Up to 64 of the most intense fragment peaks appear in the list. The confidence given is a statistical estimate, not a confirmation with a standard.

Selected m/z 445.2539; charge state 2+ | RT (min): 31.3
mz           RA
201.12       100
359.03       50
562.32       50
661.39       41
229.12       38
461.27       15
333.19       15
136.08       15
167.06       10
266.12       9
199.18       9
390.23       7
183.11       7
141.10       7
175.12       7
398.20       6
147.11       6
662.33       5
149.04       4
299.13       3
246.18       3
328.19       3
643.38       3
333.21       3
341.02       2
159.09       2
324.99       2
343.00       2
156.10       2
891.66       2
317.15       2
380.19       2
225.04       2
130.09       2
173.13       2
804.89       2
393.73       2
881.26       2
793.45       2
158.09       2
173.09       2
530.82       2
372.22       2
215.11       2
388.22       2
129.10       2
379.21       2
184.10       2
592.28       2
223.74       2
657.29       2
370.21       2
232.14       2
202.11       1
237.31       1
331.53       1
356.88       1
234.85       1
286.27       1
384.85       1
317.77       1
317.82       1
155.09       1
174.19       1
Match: DLVTAGSVK
Confidence in the match: very strong, 99%
Lower-ranked matches: none in contention
Chemical formula: C38H68N10O14 | Calculated monoisotopic mass: 888.4916 Da | Precursor error: +1.8 ppm | Share of listed intensity explained: 57% | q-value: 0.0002 | From protein: Iron-sulfur cluster carrier protein (THSYN_05800, A0A2K8U545) | Protein positions: 24-32 | Species: Candidatus Thiodictyon | Precursor neutral mass: 888.493 Da
Fragment matches: 129.10 = y1-H2O, 130.09 = y1-NH3, 147.11 = y1, 173.09 = internal TA, 201.12 = a2, 229.12 = b2, 246.18 = y2, 317.15 = internal TAGS, 328.19 = b3, 333.21 = y3, 372.22 = y4-H2O, 390.23 = y4, 461.27 = y5, 562.32 = y6, 643.38 = y7-H2O, 661.39 = y7

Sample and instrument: The sample originates from Candidatus Thiodictyon syntrophicum str. Cad16. Experimental condition: strain: Cad16T; genome: GCA_002813775.1; material: cells from in situ dialysis bag culture; medium: autotrophic Pfennig's medium II; setting: Lake Cadagno chemocline, in situ. Proteins were proteolysed with trypsin. Instrument = Q Exactive; fragmentation = HCD.